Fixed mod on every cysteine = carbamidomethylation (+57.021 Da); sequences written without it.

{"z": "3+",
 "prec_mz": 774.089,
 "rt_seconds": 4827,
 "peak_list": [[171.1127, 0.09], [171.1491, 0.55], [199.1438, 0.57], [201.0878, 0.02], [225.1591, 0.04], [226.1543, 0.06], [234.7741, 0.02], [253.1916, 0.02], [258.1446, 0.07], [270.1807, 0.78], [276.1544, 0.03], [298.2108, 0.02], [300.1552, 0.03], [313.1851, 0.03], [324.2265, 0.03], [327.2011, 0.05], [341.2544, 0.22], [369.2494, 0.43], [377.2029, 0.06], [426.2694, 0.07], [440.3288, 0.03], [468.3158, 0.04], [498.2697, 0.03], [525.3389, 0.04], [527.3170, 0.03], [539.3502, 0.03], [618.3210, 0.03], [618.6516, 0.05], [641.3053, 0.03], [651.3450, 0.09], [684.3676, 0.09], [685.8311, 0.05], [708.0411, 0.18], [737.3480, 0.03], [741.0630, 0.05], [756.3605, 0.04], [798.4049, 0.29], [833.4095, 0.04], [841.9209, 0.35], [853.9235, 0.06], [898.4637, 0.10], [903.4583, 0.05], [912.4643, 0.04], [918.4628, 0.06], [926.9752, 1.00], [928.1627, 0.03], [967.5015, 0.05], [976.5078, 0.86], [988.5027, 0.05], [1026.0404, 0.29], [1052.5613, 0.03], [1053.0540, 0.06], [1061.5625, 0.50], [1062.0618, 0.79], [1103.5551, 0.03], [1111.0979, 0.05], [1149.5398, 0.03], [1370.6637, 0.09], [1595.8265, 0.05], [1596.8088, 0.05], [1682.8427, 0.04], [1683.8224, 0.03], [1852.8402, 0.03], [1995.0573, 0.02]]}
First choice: VVAVVGISPKPERPSYYTTEK
Assignment confidence: secure, 99%
Mods: none
Elemental formula: C106H170N26O32
Calculated monoisotopic mass: 2319.2474 Da
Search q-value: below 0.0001
From protein: CoA-binding protein (ENJ61_00460, A0A7C5Q3E0)
Location: 17-37
Order not fixed by the main ion series: P9-K10, P11-T18, E20-K21
Peak annotations:
| m/z | ion |
|---|---|
| 926.9752 | y16^2 |
| 976.5078 | y17^2 |
| 1062.0618 | y19^2 isotope |
| 270.1807 | b3 |
| 199.1438 | b2 |
| 171.1491 | a2 |
| 1061.5625 | y19^2 |
| 369.2494 | b4 |
| 841.9209 | y14^2 |
| 1026.0404 | y18^2 |
| 798.4049 | y13^2 |
| 341.2544 | a4 |
| 708.0411 | y19^3 |
| 898.4637 | y15^2 |
| 171.1127 | internal VA |
| 1370.6637 | y11 |
| 684.3676 | y18^3 |
| 426.2694 | internal ISPK |
| 258.1446 | y2-H2O |
| 918.4628 | y16-NH3^2 |
| 226.1543 | internal PK |
| 1053.0540 | y19-NH3^2 |
| 377.2029 | y3 |
| 967.5015 | y17-H2O^2 |
| 327.2011 | internal AVVG |
| 741.0630 | y20^3 |
| 685.8311 | y11^2 |
| 1111.0979 | y20^2 |
| 833.4095 | y14-NH3^2 |
| 1682.8427 | y14 |
| 468.3158 | b5 |
| 525.3389 | b6 |
| 1052.5613 | y19-H2O^2 |
| 276.1544 | y2 |
| 313.1851 | internal SPK |

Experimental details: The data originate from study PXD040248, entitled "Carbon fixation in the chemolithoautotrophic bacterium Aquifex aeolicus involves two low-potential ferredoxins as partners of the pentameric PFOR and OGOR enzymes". Sample organism: Aquifex aeolicus. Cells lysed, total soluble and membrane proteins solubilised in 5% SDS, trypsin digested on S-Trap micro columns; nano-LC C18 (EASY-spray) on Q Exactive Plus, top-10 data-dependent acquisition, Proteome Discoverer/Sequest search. Experimental condition: strain: VF5; material: cells; medium: SME mineral medium with H2/CO2 and thiosulfate; time: late exponential phase; extract: soluble fraction. The proteins underwent trypsin digestion. Note that fragmentation was by HCD.